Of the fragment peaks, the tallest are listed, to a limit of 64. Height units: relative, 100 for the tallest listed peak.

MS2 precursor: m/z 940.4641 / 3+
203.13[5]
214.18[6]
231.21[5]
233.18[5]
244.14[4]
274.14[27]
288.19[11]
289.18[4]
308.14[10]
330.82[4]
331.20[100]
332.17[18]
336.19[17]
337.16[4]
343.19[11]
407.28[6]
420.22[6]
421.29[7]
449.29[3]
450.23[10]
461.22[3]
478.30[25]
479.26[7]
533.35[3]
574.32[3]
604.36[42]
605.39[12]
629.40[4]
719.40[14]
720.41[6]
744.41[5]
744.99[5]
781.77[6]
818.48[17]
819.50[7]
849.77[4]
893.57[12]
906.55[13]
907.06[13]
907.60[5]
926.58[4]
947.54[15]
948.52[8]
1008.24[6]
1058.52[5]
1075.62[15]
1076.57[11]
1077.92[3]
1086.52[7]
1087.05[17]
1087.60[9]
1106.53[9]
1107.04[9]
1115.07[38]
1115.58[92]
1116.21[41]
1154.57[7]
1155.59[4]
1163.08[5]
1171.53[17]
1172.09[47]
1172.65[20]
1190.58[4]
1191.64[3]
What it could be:
#1 [+43.0058]-VMGFIGGTSDRPAPISDKEVDAIMNR (probable)
Backbone bonds with an ion: 16 of 25; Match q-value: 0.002
Peak assignments:
m/z 274.14: b2
m/z 331.20: b3
m/z 420.22: y3
m/z 450.23: a4
m/z 478.30: b4
m/z 479.26: b4 isotope
m/z 533.35: y4
m/z 604.36: y5
m/z 605.39: y5 isotope
m/z 719.40: y6
m/z 720.41: y6 isotope
m/z 744.41: y13²⁺
m/z 818.48: y7
m/z 893.57: b9
m/z 906.55: y16²⁺
m/z 947.54: y8
m/z 948.52: y8 isotope
m/z 1075.62: y9
m/z 1076.57: y9 isotope
m/z 1086.52: y20²⁺
m/z 1115.07: y21²⁺
m/z 1172.09: y22²⁺
m/z 1172.65: y10-H2O
m/z 1190.58: y10

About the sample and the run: The digest was prepared with trypsin. The spectra were recorded with HCD fragmentation. Fragments were measured at unit resolution, so match them within 0.5 m/z.